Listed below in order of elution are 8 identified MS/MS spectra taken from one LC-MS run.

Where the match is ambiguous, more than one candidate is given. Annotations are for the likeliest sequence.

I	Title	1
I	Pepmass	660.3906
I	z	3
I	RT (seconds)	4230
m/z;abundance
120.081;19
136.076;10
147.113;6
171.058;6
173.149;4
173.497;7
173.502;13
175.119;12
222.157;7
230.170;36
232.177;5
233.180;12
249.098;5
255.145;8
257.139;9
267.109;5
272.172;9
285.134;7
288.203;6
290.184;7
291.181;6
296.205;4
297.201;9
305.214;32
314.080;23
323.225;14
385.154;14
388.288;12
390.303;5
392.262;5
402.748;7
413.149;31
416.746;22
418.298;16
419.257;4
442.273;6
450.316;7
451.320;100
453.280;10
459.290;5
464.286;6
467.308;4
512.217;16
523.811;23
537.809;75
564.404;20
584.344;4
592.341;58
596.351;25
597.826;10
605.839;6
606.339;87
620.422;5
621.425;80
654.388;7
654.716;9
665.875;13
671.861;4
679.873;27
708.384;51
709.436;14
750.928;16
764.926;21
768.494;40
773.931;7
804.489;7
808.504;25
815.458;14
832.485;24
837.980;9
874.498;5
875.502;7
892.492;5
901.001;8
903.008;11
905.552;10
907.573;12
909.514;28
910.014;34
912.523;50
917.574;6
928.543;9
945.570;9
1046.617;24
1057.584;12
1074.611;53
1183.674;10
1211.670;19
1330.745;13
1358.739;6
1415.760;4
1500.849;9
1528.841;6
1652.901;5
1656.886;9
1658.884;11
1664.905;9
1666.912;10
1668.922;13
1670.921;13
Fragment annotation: Imm-F = 120.08 | int(EH-18) = 249.10 | int(HF-28) = 257.14 | int(EH) = 267.11 | int(HF) = 285.13 | whole tag = 305.21 | a1 = 390.30 | b4(2+) = 416.75 | b1 = 418.30 | y1 = 451.32 | y5(2+) = 453.28 | b5-18(2+) = 464.29 | b6(2+) = 537.81 | y2 = 564.40 | b7-17(2+) = 597.83 | b7(2+) = 606.34 | y3 = 621.43 | prec-18(3+) = 654.39 | prec-17(3+) = 654.72 | b8(2+) = 679.87 | b9(2+) = 708.38 | b10(2+) = 764.93 | y4 = 768.49 | a4 = 804.49 | b4-17 = 815.46 | b4 = 832.49 | y5 = 905.55 | a5 = 917.57 | b5-17 = 928.54 | b5 = 945.57 | a6 = 1046.62 | b6-17 = 1057.58 | b6 = 1074.61 | a7 = 1183.67 | b7 = 1211.67 | a8 = 1330.75 | b8 = 1358.74 | b9 = 1415.76 | a10 = 1500.85 | b10 = 1528.84
Ranking:
1) [TMTpro]-IREEIEHFGIK[TMTpro] 0.99
Calculated monoisotopic mass: 1978.1497 Da; Cleavages seen: 8 of 10; Measured neutral mass: 1978.150 Da; Order not fixed by the main ion series: R2-E4

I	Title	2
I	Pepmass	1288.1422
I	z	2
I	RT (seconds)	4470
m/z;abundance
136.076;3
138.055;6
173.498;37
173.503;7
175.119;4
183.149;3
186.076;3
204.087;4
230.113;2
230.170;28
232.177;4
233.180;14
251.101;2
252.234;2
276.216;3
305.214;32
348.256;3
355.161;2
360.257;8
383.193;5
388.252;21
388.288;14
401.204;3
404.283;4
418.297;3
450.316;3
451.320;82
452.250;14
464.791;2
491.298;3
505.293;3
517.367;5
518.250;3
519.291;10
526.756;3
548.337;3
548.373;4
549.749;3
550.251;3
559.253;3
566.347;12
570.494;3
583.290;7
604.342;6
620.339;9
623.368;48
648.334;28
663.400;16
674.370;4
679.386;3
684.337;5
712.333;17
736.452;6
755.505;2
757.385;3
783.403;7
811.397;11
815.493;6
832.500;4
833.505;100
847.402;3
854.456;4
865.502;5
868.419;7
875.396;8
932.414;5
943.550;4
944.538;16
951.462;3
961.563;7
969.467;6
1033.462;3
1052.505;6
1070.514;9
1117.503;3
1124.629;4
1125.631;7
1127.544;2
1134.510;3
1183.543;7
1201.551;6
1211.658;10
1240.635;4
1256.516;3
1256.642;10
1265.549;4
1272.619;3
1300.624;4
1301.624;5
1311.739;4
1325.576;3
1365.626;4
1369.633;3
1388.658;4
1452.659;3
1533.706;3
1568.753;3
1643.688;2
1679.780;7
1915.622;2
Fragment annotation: Imm-Y = 136.08 | int(SY) = 251.10 | whole tag = 305.21 | int(PLGD) = 383.19 | y1 = 451.32 | b1 = 452.25 | b2-64 = 519.29 | y2-18 = 548.34 | y2 = 566.35 | b2 = 583.29 | y3 = 623.37 | b3-64 = 648.33 | a3 = 684.34 | b3 = 712.33 | y4 = 736.45 | b4-64 = 811.40 | y5-18 = 815.49 | y5 = 833.51 | a4 = 847.40 | b5-64 = 868.42 | b4 = 875.40 | b5 = 932.41 | y6-18 = 943.55 | y6-17 = 944.54 | y6 = 961.56 | b6-64 = 969.47 | b6 = 1033.46 | b7-64 = 1070.51 | y7 = 1124.63 | b7 = 1134.51 | b8-64 = 1201.55 | y8 = 1211.66 | b8 = 1265.55 | b9-64 = 1300.62 | b9-64 13C = 1301.62
Ranking:
1) [TMTpro]-M[Oxidation]MEYGTTMVSYQPLGDK[TMTpro] 0.98
Calculated monoisotopic mass: 2574.2665 Da; Cleavages seen: 16 of 16; Measured neutral mass: 2574.270 Da; Order not fixed by the main ion series: none

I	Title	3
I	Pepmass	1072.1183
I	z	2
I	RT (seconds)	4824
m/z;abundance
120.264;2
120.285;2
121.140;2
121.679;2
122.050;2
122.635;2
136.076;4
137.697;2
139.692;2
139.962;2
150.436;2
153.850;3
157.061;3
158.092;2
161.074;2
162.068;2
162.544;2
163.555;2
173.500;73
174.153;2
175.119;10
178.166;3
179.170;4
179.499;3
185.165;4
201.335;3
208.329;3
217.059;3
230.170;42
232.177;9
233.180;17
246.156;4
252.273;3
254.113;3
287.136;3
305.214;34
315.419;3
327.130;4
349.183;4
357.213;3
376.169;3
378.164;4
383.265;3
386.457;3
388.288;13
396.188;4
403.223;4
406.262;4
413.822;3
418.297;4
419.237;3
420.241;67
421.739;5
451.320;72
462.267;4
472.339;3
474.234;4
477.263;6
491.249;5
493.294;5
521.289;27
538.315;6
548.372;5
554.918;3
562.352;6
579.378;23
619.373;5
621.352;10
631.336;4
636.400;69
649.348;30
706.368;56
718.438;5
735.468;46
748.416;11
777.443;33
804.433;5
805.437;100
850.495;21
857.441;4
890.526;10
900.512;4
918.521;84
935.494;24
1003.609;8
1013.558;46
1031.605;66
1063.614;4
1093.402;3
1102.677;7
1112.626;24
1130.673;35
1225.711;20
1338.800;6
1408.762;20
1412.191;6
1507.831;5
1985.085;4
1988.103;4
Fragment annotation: Imm-Y = 136.08 | int(TQG) = 287.14 | whole tag = 305.21 | int(VYD) = 378.16 | int(GVIL) = 383.27 | b1 = 420.24 | y1 = 451.32 | int(LVYD) = 491.25 | a2 = 493.29 | b2 = 521.29 | y2-17 = 562.35 | y2 = 579.38 | y3-17 = 619.37 | a3 = 621.35 | b3-18 = 631.34 | y3 = 636.40 | b3 = 649.35 | b4 = 706.37 | y4-17 = 718.44 | y4 = 735.47 | a5 = 777.44 | b5 = 805.44 | y5 = 850.50 | a6 = 890.53 | b6-18 = 900.51 | b6 = 918.52 | a7 = 1003.61 | y6 = 1013.56 | b7 = 1031.61 | a8 = 1102.68 | y7 = 1112.63 | b8 = 1130.67 | y8 = 1225.71 | y9 = 1338.80 | b10 = 1408.76 | b11 = 1507.83
Ranking:
1) [TMTpro]-DTQGVILVYDVGQK[TMTpro] 0.99
Calculated monoisotopic mass: 2142.2182 Da; Cleavages seen: 13 of 13; Measured neutral mass: 2142.222 Da; Order not fixed by the main ion series: none

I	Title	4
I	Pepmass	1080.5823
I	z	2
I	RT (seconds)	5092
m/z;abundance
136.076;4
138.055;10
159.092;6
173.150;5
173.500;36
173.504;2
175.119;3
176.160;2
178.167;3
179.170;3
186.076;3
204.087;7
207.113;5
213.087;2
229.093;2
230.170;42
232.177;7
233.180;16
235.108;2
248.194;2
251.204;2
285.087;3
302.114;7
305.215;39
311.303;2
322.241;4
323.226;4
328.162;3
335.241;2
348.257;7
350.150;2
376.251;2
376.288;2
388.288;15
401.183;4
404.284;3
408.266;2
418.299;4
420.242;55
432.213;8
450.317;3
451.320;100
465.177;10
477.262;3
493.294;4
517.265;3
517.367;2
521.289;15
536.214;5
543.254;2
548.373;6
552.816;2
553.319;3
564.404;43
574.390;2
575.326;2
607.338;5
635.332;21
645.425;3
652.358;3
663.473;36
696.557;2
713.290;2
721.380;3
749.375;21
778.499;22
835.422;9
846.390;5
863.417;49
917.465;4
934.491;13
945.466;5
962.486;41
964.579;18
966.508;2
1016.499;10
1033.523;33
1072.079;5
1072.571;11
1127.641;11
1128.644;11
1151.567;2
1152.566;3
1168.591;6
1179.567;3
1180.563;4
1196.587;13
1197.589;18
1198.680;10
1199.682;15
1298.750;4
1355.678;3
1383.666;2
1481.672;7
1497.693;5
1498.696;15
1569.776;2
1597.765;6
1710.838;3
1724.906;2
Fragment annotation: Imm-Y = 136.08 | Imm-W = 159.09 | int(AY-28) = 207.11 | int(NN) = 229.09 | int(AY) = 235.11 | int(WD) = 302.11 | whole tag = 305.22 | int(NNV) = 328.16 | int(YW) = 350.15 | int(WDV) = 401.18 | b1 = 420.24 | y1 = 451.32 | int(YWD) = 465.18 | a2 = 493.29 | b2 = 521.29 | int(AYWD) = 536.21 | y2 = 564.40 | a3 = 607.34 | b3 = 635.33 | y3 = 663.47 | a4 = 721.38 | b4 = 749.38 | y4 = 778.50 | a5 = 835.42 | b5-17 = 846.39 | b5 = 863.42 | a6 = 934.49 | b6-17 = 945.47 | b6 = 962.49 | y5 = 964.58 | b7-17 = 1016.50 | b7 = 1033.52 | prec-17(2+) = 1072.08 | prec-17(2+) 13C = 1072.57 | y6 = 1127.64 | y6 13C = 1128.64 | a8 = 1168.59 | b8-17 = 1179.57 | b8-17 13C = 1180.56 | b8 = 1196.59 | b8 13C = 1197.59 | y7 = 1198.68 | y7 13C = 1199.68 | b10 = 1497.69
Ranking:
1) [TMTpro]-DTNNNVAYWDVLK[TMTpro] 0.99
Calculated monoisotopic mass: 2159.1508 Da; Cleavages seen: 12 of 12; Measured neutral mass: 2159.150 Da; Order not fixed by the main ion series: none

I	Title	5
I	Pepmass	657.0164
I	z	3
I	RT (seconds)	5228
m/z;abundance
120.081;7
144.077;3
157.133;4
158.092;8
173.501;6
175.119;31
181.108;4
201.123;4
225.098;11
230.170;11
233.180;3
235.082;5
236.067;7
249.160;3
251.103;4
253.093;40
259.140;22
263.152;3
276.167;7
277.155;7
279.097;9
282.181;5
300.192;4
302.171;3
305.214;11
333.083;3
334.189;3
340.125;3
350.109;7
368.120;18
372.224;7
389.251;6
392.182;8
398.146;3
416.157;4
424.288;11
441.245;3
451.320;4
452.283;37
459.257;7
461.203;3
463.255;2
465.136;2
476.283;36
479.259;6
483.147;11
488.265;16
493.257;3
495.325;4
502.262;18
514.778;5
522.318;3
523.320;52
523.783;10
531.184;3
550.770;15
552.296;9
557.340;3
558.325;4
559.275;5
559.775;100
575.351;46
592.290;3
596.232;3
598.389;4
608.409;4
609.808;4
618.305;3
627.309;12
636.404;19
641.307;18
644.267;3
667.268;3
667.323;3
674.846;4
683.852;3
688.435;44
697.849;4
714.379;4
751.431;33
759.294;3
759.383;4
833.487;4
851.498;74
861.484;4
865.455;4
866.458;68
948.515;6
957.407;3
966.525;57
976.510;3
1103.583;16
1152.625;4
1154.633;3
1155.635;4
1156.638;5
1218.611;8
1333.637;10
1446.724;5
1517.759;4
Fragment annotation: Imm-F = 120.08 | y1-17 = 158.09 | y1 = 175.12 | int(SL) = 201.12 | int(DH-28) = 225.10 | int(YL-28) = 249.16 | int(DY-28) = 251.10 | int(DH) = 253.09 | y2-17 = 259.14 | y2 = 276.17 | int(YL) = 277.16 | int(DY) = 279.10 | int(LVS-18) = 282.18 | int(LVS) = 300.19 | int(SLT) = 302.17 | whole tag = 305.21 | int(DDH) = 368.12 | y3-17 = 372.22 | y3 = 389.25 | int(DYL) = 392.18 | int(HDY) = 416.16 | a1 = 424.29 | b1 = 452.28 | y4-17 = 459.26 | int(YLVS) = 463.26 | y4 = 476.28 | int(DDHD) = 483.15 | b6-18(2+) = 493.26 | a2 = 495.33 | b6(2+) = 502.26 | b2 = 523.32 | int(DHDY) = 531.18 | b7-18(2+) = 550.77 | y9(2+) = 552.30 | y5-18 = 557.34 | y5-17 = 558.33 | b7(2+) = 559.78 | y5 = 575.35 | a3 = 608.41 | y10(2+) = 609.81 | b3 = 636.40 | b8(2+) = 641.31 | y11(2+) = 667.32 | y6 = 688.44 | b9(2+) = 697.85 | b4 = 751.43 | y13(2+) = 759.38 | y7-18 = 833.49 | y7 = 851.50 | b5 = 866.46 | y8-18 = 948.52 | y8 = 966.53 | y9 = 1103.58 | y10 = 1218.61 | y11 = 1333.64 | y12 = 1446.72 | y13 = 1517.76
Ranking:
1) [TMTpro]-FAIDDHDYLVSLTR 0.99
Calculated monoisotopic mass: 1968.0277 Da; Cleavages seen: 13 of 13; Measured neutral mass: 1968.027 Da; Order not fixed by the main ion series: none

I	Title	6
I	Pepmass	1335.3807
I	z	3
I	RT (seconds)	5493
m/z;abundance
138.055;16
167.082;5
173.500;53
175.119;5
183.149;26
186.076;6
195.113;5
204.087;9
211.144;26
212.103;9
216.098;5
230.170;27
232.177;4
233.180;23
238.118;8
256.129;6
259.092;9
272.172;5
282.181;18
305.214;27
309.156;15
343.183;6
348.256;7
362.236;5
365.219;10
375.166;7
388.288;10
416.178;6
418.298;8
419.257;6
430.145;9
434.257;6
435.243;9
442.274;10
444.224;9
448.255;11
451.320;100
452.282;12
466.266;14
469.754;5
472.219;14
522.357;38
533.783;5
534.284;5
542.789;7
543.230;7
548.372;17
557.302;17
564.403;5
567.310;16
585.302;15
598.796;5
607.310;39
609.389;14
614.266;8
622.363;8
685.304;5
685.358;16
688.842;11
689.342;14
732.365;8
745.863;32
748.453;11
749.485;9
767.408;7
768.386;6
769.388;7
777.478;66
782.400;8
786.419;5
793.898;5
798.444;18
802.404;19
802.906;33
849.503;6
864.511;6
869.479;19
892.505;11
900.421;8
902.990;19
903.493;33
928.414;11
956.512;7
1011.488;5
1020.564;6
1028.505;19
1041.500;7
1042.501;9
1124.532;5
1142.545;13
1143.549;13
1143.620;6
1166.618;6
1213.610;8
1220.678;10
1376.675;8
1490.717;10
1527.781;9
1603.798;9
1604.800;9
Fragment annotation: int(IP-28) = 183.15 | int(PP) = 195.11 | int(IP) = 211.14 | int(PN) = 212.10 | int(SQ) = 216.10 | int(PAS-18) = 238.12 | int(PAS) = 256.13 | int(PIA) = 282.18 | whole tag = 305.21 | int(PPN) = 309.16 | b3(2+) = 343.18 | int(PNY) = 375.17 | int(ASQE) = 416.18 | b5(2+) = 435.24 | b1 = 442.27 | y1 = 451.32 | b6-18(2+) = 469.75 | int(PPNY) = 472.22 | y2 = 522.36 | b7-18(2+) = 533.78 | b7-18(2+) 13C = 534.28 | b7(2+) = 542.79 | b2 = 557.30 | int(PPNYL) = 585.30 | b8-17(2+) = 598.80 | b8(2+) = 607.31 | y3 = 609.39 | b3 = 685.36 | b9(2+) = 688.84 | b9(2+) 13C = 689.34 | b10(2+) = 745.86 | y5 = 777.48 | b11-17(2+) = 793.90 | b4 = 798.44 | b11(2+) = 802.40 | b11(2+) 13C = 802.91 | b5 = 869.48 | y6 = 892.51 | y14(2+) = 902.99 | y14(2+) 13C = 903.49 | b6 = 956.51 | y7 = 1020.56 | b8 = 1213.61 | y9 = 1220.68 | b9 = 1376.68 | b10 = 1490.72 | b11 = 1603.80 | b11 13C = 1604.80
Ranking:
1) [TMTpro]-HDQIASQEYNIPIATTLPPNYLSIQDPASAK[TMTpro] 0.99
Calculated monoisotopic mass: 4003.1188 Da; Cleavages seen: 19 of 30; Measured neutral mass: 4003.120 Da; Order not fixed by the main ion series: P12-L17, P18-L22, S23-I24, P27-A28

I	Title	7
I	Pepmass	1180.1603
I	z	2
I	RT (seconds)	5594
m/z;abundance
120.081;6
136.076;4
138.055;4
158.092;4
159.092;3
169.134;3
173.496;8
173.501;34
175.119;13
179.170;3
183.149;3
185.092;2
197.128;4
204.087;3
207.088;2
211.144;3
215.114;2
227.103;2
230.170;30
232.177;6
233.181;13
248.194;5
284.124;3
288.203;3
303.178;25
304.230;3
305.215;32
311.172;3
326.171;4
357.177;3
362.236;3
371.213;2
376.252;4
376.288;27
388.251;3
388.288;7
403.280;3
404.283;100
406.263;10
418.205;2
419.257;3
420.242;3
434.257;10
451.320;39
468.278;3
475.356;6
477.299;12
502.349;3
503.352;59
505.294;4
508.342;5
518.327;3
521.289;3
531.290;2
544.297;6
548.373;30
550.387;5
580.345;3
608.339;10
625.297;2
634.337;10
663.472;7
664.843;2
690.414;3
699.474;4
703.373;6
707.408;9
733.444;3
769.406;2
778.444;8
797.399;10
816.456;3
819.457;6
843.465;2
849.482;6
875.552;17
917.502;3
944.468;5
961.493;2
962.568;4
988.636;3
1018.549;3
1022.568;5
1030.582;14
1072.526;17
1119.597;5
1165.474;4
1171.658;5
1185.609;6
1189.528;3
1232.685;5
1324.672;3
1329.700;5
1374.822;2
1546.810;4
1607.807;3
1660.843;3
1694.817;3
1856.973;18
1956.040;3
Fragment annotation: y1-17 = 158.09 | y1 = 175.12 | y2-17 = 215.11 | y3 = 303.18 | whole tag = 305.22 | int(PVN) = 311.17 | int(LDAG) = 357.18 | a1 = 376.29 | b1 = 404.28 | y4 = 418.21 | a2 = 475.36 | b2 = 503.35 | y5 = 531.29 | y12-17(2+) = 608.34 | int(PVNGQE) = 625.30 | b4 = 699.47 | y7 = 703.37 | y8 = 816.46 | y9 = 917.50 | y10 = 1018.55 | y11 = 1119.60 | prec-17(2+) = 1171.66 | y12 = 1232.69 | y15 = 1546.81 | y16 = 1660.84 | y18 = 1856.97 | y19 = 1956.04
Ranking:
1) [TMTpro]-VVPVNGQELTTTITALDAGR 0.99
Calculated monoisotopic mass: 2358.3079 Da; Cleavages seen: 14 of 19; Measured neutral mass: 2358.306 Da; Order not fixed by the main ion series: P3-V4, G6-E8, T14-A15, A18-G19

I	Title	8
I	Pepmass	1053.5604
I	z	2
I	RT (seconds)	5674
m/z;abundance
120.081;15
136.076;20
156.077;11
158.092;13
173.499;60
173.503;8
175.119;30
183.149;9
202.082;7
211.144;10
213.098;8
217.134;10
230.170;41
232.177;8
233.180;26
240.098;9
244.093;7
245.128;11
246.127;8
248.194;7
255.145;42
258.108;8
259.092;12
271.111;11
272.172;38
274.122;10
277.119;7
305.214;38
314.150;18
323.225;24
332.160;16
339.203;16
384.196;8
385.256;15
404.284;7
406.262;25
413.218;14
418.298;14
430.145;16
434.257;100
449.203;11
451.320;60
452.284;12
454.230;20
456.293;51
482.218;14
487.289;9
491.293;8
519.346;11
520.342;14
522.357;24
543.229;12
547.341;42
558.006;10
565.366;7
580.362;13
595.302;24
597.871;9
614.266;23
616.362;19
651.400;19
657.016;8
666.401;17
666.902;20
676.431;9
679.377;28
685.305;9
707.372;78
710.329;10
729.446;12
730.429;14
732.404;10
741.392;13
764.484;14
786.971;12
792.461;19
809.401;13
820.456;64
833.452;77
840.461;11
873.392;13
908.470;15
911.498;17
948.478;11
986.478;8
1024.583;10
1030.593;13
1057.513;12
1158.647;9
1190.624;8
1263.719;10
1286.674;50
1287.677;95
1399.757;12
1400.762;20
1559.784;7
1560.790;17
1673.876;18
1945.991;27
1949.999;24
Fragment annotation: Imm-F = 120.08 | y1-17 = 158.09 | y1 = 175.12 | y2-17 = 255.15 | y2 = 272.17 | whole tag = 305.21 | int(PLQ) = 339.20 | y3 = 385.26 | a1 = 406.26 | b1 = 434.26 | int(TFEA) = 449.20 | int(LPLQ) = 452.28 | int(PLQD) = 454.23 | y4 = 456.29 | a2 = 519.35 | b2 = 547.34 | a3 = 679.38 | b3 = 707.37 | y6 = 732.40 | a4 = 792.46 | b4 = 820.46 | y7 = 833.45 | y8 = 948.48 | b6 = 1030.59 | b7 = 1158.65 | y11 = 1286.67 | y12 = 1399.76 | y12 13C = 1400.76 | y13 = 1559.78
Ranking:
1) [TMTpro]-ELC[Carbamidomethyl]LPLQDTFEALPR 0.99
Calculated monoisotopic mass: 2105.1152 Da; Cleavages seen: 12 of 14; Measured neutral mass: 2105.106 Da; Order not fixed by the main ion series: P5-L6, F10-E11

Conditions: Biological source: Rattus norvegicus. Sample details: material: whole brain. Digest: trypsin. Tandem mass spectra were obtained on Orbitrap Fusion by means of HCD fragmentation.